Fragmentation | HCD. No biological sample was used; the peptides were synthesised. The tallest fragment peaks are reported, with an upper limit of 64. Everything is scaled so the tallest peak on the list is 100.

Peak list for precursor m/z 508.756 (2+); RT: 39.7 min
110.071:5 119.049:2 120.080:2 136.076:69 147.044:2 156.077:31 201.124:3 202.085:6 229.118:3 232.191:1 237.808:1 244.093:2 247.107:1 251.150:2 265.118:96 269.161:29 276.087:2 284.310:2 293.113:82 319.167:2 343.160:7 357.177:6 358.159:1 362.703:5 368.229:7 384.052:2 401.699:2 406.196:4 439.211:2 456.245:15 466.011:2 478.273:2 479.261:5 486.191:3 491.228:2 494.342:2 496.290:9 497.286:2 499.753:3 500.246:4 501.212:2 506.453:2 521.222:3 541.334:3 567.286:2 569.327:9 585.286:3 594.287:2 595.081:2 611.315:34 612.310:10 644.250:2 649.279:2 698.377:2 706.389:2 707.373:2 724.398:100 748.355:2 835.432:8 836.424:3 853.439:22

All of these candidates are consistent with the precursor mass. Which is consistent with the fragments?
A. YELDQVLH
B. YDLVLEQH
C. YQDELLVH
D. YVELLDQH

(A)
For the b and y ions, the match counts are 13 for A, 2 for B, 4 for C and 2 for D.

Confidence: 99%
Fragment matches: [(156.08, "y1"), (269.16, "y2"), (368.23, "y3"), (496.29, "y4"), (611.32, "y5"), (724.40, "y6"), (362.70, "y6++"), (853.44, "y7"), (293.11, "b2"), (406.20, "b3"), (521.22, "b4"), (649.28, "b5"), (748.36, "b6"), (251.15, "y2-H2O"), (478.27, "y4-H2O"), (479.26, "y4-NH3"), (594.29, "y5-NH3"), (706.39, "y6-H2O"), (707.37, "y6-NH3"), (835.43, "y7-H2O"), (265.12, "a2"), (499.75, "precursor-H2O++"), (500.25, "precursor-NH3++"), (201.12, "internal LD-CO"), (229.12, "internal LD"), (244.09, "internal DQ"), (343.16, "internal DQV"), (357.18, "internal LDQ"), (358.16, "internal ELD"), (456.25, "internal LDQV"), (110.07, "immonium H"), (136.08, "immonium Y")]